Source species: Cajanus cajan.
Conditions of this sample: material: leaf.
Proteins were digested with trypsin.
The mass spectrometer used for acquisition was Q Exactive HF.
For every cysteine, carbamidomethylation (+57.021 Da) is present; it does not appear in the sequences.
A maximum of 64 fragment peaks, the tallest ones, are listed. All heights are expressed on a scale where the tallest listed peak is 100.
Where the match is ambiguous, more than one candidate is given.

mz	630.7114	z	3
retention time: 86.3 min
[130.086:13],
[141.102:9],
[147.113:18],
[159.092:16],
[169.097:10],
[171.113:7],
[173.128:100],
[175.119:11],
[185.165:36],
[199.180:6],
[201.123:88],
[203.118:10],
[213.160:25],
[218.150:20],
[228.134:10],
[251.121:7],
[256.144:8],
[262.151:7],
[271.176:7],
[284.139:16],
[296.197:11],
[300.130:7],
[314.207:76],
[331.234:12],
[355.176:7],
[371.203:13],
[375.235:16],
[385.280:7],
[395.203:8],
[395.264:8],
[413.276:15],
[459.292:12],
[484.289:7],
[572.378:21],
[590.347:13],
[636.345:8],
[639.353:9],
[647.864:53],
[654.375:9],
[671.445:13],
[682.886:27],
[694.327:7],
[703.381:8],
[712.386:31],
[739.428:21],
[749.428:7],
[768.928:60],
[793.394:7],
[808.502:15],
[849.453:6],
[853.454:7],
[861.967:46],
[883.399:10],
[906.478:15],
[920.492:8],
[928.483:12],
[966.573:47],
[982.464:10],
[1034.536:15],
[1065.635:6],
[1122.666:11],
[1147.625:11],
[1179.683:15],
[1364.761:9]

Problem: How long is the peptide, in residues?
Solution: It has 20 residues.

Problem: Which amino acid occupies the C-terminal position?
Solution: Lysine (K).

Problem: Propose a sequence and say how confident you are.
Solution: {"SILVLGGAGGVGTHVIQLAK": "99%"}

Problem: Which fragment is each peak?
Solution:
130.086  y1-NH3
147.113  y1
171.113  LG internal
173.128  a2
185.165  LV-CO internal
201.123  b2
213.160  LV internal
218.150  y2
228.134  LGG internal
296.197  b3-H2O
314.207  b3
331.234  y3
385.280  a4
395.203  VGTH internal
395.264  b4-H2O
413.276  b4
459.292  y4
572.378  y5
590.347  y12++
654.375  y14++
671.445  y6
682.886  y15++
739.428  y16++
808.502  y7
966.573  y9
1065.635  y10
1122.666  y11
1179.683  y12
1364.761  y15

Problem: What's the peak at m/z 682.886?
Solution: The peak at m/z 682.886 is the ion y15++, which here means the last 15 residues (GGAGGVGTHVIQLAK), charge 2+.

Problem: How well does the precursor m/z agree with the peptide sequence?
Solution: The theoretical m/z is 630.7106, which gives an error of +1.3 ppm.

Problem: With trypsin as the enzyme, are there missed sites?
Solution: Missed sites: 0.

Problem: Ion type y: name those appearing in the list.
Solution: y1, y2, y3, y4, y5, y6, y7, y9, y10, y11, y12, y14, y15 and y16.